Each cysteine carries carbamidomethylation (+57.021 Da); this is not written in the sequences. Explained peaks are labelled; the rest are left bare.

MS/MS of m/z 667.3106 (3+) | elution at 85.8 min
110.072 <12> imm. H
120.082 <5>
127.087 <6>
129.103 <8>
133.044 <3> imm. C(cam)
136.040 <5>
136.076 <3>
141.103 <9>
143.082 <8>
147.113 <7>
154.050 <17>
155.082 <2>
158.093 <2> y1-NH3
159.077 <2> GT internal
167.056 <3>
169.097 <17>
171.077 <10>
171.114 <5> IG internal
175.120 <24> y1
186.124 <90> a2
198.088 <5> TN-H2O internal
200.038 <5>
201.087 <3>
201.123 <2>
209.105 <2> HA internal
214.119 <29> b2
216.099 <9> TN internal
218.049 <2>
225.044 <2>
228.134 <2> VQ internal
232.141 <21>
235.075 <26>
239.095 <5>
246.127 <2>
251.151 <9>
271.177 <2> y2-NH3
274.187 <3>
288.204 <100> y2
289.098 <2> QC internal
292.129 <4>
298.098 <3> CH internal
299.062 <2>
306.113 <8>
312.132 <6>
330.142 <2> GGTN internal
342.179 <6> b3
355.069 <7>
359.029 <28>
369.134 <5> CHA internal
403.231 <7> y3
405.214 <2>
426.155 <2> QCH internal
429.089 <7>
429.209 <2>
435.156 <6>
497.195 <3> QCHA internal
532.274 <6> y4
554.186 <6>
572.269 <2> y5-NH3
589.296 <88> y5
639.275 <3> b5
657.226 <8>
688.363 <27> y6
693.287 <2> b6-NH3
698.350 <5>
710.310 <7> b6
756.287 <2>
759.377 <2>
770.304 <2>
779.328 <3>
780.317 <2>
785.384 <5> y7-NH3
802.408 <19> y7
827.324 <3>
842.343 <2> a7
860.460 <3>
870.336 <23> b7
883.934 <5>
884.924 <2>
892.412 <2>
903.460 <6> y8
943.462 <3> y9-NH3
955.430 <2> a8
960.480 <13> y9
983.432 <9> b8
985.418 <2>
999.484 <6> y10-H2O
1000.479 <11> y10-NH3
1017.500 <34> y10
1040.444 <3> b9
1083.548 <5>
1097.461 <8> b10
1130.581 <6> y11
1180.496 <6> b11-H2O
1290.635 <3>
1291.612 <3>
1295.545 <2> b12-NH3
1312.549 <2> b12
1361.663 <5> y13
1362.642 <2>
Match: NVQCHACIGGTNVGEDIR - 0.99
Mods: only the fixed ones
Molecular formula: C79H130N28O29S2
Calculated monoisotopic mass: 1998.9000 Da
Matched intensity: 66%
From protein: Eukaryotic initiation factor 4A-III (EIF4A3, P38919)
Species: Homo sapiens
Precursor neutral mass: 1998.910 Da
Order not fixed by the main ion series: N1-V2, C4-H5

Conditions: The sample is from Homo sapiens. Experimental condition: strain: HEK293T; material: cells; method: Q Exactive, data-dependent MS/MS. Fragmented using HCD.